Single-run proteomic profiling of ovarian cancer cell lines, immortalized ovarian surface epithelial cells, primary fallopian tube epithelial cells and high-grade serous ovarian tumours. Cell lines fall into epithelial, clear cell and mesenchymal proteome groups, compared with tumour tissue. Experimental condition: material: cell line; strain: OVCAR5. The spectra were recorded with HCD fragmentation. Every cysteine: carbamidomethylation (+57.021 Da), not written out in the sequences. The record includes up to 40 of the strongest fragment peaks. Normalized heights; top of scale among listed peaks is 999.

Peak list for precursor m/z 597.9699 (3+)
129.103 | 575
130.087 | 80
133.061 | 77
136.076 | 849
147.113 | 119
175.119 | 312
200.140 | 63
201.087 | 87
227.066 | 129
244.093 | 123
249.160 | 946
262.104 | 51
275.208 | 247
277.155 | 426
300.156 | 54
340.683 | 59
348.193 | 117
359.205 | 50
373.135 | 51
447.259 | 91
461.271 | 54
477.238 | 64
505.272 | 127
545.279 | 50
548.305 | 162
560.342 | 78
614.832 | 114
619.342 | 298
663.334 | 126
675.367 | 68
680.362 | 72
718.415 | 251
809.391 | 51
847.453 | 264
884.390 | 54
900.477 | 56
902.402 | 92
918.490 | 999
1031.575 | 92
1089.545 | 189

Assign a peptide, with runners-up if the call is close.
DYYRYLAEVASGEKK, 99%

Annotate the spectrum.
129.103 y(1)-H2O, 130.087 y(1)-NH3, 136.076 Y immonium, 147.113 y(1), 201.087 internal-AE, 249.160 internal-YL-CO, 275.208 y(2), 277.155 internal-YL, 300.156 internal-AEV, 348.193 internal-YLA, 461.271 y(4), 477.238 internal-YLAE, 505.272 y(13)^3, 548.305 y(5), 619.342 y(6), 718.415 y(7), 847.453 y(8), 900.477 y(9)-H2O, 918.490 y(9), 1031.575 y(10)